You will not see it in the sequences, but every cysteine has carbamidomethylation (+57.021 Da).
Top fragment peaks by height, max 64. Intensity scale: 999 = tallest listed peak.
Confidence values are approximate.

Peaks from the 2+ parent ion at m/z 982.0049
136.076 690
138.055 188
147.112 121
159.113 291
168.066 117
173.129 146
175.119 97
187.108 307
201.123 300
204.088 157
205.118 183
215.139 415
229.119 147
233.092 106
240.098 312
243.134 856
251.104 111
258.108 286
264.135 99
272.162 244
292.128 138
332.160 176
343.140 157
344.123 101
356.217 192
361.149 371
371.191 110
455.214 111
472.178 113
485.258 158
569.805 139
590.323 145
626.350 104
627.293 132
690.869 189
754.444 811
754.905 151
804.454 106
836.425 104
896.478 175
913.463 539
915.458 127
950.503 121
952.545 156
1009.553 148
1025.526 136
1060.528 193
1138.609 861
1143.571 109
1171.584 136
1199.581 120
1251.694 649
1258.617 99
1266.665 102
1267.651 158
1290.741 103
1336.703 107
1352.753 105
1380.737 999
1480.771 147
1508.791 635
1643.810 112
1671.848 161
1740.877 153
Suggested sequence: LELELRPTGEIEQYSVS
Match confidence: 0.99
Modified residues: none
Formula: C86H139N21O31
Monoisotopic mass: 1961.9946 Da
Bond coverage: 11 of 16
Species: Homo sapiens
Observed mass: 1961.995 Da
Peptide ends: one end was not made by the enzyme
Matched peaks: 205.118 = y2, 455.214 = y4, 243.134 = b2, 356.217 = b3, 485.258 = b4, 754.444 = b6, 952.545 = b8, 1138.609 = b10, 569.805 = b10++, 1251.694 = b11, 626.350 = b11++, 1380.737 = b12, 690.869 = b12++, 1508.791 = b13, 754.905 = b13++, 1671.848 = b14, 836.425 = b14++, 187.108 = y2-H2O, 1740.877 = b15-H2O, 215.139 = a2, 233.092 = internal YS-H2O, 240.098 = internal EQ-H2O, 251.104 = internal YS, 258.108 = internal EQ, 264.135 = internal QY-CO, 292.128 = internal QY, 371.191 = internal IEQ, 627.293 = internal PTGEIE, 136.076 = immonium Y

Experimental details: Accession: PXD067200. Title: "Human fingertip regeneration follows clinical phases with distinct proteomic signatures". Biological source: Homo sapiens. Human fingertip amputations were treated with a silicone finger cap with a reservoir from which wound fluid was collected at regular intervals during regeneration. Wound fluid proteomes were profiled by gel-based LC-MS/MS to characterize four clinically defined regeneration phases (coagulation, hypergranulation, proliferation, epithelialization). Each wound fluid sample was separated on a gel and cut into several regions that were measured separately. Sample details: material: wound fluid; clinical group: fingertip amputation wound; treatment: silicone finger cap. The proteins had been digested by trypsin. Instrument = Q Exactive HF.